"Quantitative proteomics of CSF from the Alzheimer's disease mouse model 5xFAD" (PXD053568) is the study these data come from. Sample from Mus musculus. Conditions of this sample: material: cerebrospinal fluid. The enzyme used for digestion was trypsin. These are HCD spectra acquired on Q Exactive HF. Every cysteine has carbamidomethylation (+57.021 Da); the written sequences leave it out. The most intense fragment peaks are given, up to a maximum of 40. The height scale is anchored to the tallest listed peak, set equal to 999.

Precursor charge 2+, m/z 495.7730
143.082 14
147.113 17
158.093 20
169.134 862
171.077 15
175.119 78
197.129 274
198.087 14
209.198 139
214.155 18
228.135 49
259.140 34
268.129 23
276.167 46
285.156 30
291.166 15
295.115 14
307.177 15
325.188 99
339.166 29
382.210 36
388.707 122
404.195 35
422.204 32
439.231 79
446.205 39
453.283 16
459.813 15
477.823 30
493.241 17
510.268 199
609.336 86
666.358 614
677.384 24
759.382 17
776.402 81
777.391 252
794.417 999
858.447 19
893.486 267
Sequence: PVQGVAYTR
Assignment confidence: 99%
Not ruled out: none
Formula: C44H71N13O13
Theoretical neutral mass: 989.5294 Da
Precursor mass error: +2.0 ppm
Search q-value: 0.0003
Neutral mass: 989.531 Da
Fragment matches:
m/z 158.093: y1-NH3
m/z 169.134: a2
m/z 175.119: y1
m/z 197.129: b2
m/z 228.135: internal VQ
m/z 259.140: y2-NH3
m/z 276.167: y2
m/z 285.156: internal VQG
m/z 307.177: b3-H2O
m/z 325.188: b3
m/z 382.210: b4
m/z 388.707: y7-H2O²⁺
m/z 422.204: y3-NH3
m/z 439.231: y3
m/z 493.241: y4-NH3
m/z 510.268: y4
m/z 609.336: y5
m/z 666.358: y6
m/z 776.402: y7-H2O
m/z 777.391: y7-NH3
m/z 794.417: y7
m/z 893.486: y8